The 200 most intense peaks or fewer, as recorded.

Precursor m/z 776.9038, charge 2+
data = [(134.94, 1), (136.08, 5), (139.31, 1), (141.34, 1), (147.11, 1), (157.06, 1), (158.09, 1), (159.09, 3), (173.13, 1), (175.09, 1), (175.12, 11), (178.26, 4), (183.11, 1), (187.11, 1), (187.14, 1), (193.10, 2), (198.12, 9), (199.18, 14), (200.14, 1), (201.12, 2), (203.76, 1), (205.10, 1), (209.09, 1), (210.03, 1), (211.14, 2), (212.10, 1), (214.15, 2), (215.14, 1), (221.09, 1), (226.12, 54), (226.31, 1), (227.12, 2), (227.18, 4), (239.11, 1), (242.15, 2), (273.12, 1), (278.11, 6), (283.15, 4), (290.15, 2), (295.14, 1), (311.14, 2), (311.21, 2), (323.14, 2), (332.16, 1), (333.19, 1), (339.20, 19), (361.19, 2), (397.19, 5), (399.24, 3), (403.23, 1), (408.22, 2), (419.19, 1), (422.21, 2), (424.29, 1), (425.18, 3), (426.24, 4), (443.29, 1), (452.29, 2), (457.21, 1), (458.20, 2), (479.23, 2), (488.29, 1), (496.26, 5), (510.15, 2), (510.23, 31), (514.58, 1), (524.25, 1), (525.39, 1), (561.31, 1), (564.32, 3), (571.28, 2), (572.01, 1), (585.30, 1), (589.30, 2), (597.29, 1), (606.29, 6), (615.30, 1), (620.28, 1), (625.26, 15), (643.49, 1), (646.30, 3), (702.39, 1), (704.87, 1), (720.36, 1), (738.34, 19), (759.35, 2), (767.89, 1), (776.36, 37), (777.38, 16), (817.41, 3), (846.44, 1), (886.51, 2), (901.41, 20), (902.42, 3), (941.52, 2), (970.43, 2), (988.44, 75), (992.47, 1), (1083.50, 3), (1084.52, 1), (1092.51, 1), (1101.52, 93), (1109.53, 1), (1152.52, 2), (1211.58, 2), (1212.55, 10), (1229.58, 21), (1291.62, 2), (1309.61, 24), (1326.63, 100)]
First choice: LLPQLSYLDGYDR, firm
Calculated mass: 1551.7933 Da
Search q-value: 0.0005
Order not shown by the fragments: G10-Y11
Marked peaks: 136.08 = immonium Y, 158.09 = y1-NH3, 173.13 = int(LS-CO), 175.12 = y1, 183.11 = int(LS-H2O), 193.10 = int(GY-CO), 198.12 = int(PQ-CO), 199.18 = a2, 201.12 = int(LS), 211.14 = int(LP), 214.15 = int(QL-CO), 221.09 = int(GY), 226.12 = int(PQ), 227.12 = int(PQ) 13C, 227.18 = b2, 242.15 = int(QL), 273.12 = y2-NH3, 290.15 = y2, 339.20 = int(LPQ), 424.29 = a4, 426.24 = int(PQLS), 452.29 = b4, 510.23 = y4, 589.30 = int(PQLSY), 606.29 = y10-H2O^2+, 615.30 = y10^2+, 625.26 = y5, 702.39 = int(PQLSYL), 720.36 = y12^2+, 738.34 = y6, 901.41 = y7, 970.43 = y8-H2O, 988.44 = y8, 1083.50 = y9-H2O, 1101.52 = y9, 1212.55 = y10-NH3, 1229.58 = y10, 1309.61 = y11-NH3, 1326.63 = y11

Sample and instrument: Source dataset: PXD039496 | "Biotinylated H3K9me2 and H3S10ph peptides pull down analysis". The sample material stems from Mus musculus. Sample conditions: strain: EGFP-SSC cell line; material: spermatogonial stem cell lysate; treatment: H3S10ph peptide bait; time: 48 h differentiation co-culture; extract: biotin-streptavidin peptide pull-down, on-bead digest. Digest: trypsin. The spectra were recorded on Orbitrap Fusion Lumos. Multiply charged fragments may be listed at their singly charged m/z, since the data were charge-deconvoluted.